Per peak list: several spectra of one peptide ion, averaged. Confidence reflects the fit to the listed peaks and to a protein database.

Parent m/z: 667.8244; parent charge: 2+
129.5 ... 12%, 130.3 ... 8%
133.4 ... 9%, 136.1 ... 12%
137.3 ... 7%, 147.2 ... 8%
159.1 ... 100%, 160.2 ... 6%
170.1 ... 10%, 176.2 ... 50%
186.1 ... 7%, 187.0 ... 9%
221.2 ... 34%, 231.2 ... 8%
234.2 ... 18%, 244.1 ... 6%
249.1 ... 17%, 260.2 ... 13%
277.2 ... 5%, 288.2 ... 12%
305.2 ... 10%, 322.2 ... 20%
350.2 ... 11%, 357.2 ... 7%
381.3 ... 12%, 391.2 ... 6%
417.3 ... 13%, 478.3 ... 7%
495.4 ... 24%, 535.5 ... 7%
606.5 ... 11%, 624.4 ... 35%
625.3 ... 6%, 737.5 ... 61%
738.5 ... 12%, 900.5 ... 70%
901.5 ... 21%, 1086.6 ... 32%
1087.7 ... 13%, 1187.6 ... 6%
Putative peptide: FTWYIENFSK - 99%
Modifications: none
Molecular formula: C66H87N13O17
Matched intensity: 71%
Backbone bonds with an ion: 9 of 9
Order taken from the database: none
Peak labels: 136.1: immonium Y | 147.2: y1 | 159.1: immonium W | 221.2: a2 | 231.2: b2-H2O | 234.2: y2 | 249.1: b2 | 381.3: y3 | 417.3: b3-H2O | 478.3: y4-NH3 | 495.4: y4 | 606.5: y5-H2O | 624.4: y5 | 625.3: y5 13C | 737.5: y6 | 738.5: y6 13C | 900.5: y7 | 901.5: y7 13C | 1086.6: y8 | 1087.7: y8 13C | 1187.6: y9

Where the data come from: Sampled organism(s): Zea mays. Ions fragmented via HCD. Low-resolution MS/MS; allow 0.5 m/z on fragment masses.